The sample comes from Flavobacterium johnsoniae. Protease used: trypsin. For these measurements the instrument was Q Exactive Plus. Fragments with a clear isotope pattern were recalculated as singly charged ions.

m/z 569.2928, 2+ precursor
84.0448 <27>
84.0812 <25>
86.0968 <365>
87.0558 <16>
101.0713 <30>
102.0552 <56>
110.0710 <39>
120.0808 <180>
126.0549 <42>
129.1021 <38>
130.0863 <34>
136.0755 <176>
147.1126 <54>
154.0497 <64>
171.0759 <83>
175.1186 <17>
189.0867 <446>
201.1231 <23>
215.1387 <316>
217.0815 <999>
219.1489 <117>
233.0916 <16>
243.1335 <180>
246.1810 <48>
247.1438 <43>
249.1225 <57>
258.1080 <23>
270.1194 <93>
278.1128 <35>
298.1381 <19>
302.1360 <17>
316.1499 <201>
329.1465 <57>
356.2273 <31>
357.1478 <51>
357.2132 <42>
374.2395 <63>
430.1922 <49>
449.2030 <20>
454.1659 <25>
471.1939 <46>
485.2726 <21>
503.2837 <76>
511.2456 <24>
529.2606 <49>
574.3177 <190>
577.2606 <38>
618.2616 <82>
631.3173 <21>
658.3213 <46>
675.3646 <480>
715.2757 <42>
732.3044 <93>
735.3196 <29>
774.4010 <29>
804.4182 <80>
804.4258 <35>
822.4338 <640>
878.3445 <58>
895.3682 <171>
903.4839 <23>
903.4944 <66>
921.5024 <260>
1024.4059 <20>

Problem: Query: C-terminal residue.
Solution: Lysine (K)

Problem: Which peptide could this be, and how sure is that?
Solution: SEVFTAEQVK (0.99)

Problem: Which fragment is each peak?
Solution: b2 = 217.08, y7 = 822.43, y6 = 675.36, a2 = 189.09, y8 = 921.50, b3 = 316.15, y5 = 574.32, imm. F = 120.08, VF-28 internal = 219.15, y4 = 503.28, y8-18 = 903.49, y3 = 374.24, AEQ internal = 329.15, FT internal = 249.12, imm. E = 102.06, y1 = 147.11, TAEQ internal = 430.19, y2 = 246.18, VF internal = 247.14, y3-17 = 357.21, y1-18 = 129.10, y7-18 = 804.43, y1-17 = 130.09, y3-18 = 356.23, imm. Q = 101.07, imm. E-18 = 84.04, imm. K-17 = 84.08, EQ internal = 258.11, y4-18 = 485.27, FTAE internal = 449.20, b3-18 = 298.14, TAE internal = 302.14

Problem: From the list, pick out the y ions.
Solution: y1, y2, y3, y4, y5, y6, y7 and y8.

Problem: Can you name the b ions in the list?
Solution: b2 and b3.

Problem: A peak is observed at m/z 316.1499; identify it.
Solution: The ion at m/z 316.1499 is b3, corresponding to the first 3 residues (SEV), charge 1+.

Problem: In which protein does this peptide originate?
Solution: Peptidase M1 membrane alanine aminopeptidase domain-containing protein (SAMN05444388_101130, A0A1M5FVS1), residues 269 to 278.